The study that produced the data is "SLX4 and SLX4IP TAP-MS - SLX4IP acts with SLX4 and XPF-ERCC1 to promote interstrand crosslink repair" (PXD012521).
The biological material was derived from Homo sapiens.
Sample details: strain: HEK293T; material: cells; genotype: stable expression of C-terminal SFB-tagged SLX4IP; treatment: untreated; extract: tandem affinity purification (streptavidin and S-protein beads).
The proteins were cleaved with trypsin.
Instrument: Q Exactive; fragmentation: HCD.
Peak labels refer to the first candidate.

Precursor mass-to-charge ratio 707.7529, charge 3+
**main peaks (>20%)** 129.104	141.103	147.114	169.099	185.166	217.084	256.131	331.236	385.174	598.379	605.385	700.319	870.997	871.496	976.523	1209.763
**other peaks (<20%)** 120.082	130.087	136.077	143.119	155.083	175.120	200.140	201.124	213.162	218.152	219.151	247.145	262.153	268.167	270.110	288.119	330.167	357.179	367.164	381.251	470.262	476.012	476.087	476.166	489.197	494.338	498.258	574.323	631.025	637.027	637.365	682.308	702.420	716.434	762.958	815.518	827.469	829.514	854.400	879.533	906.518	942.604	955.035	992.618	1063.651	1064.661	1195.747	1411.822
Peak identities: y1 +K = 147.11, y2 +A = 218.15, y3 +L = 331.24, y5 +QD = 574.32, y6 +K[Methyl] = 716.43, y7 +L = 829.51, y8 +L = 942.60, y11 +PGL = 1209.76, y11 2+ = 605.39, y13 +SD = 1411.82, y14 2+ +L = 762.96, y16 2+ +SE = 871.00, y17 2+ +A = 906.52, y18 2+ +P = 955.04, y18 3+ = 637.03, b2 +VL = 213.16, b4 +PA = 381.25, y1-H2O = 129.10, y1-NH3 = 130.09, y2-H2O = 200.14, y2-NH3 = 201.12, a2 = 185.17, internal PA-CO = 141.10, internal PG = 155.08, internal PA = 169.10, internal SE = 217.08, internal PAS = 256.13, internal PGL = 268.17, internal DPG = 270.11, internal ASE = 288.12, internal SEL = 330.17, internal QDL = 357.18, internal PASE = 385.17, internal PGLLL = 494.34, internal PASEL = 498.26, y18 3+ isotope = 637.37, y16 2+ isotope = 871.50
Proposed peptides:
  VLPASELSDPGLLLK[Methyl]QDLAK [0.85]
  anything else [0.15]
Modified residues: methylation on K15
Elemental formula: C96H165N23O30
Monoisotopic mass: 2120.2093 Da
Precursor error: +13.0 ppm
Cleavages seen: 13 of 19
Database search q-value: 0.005
Taxon: Homo sapiens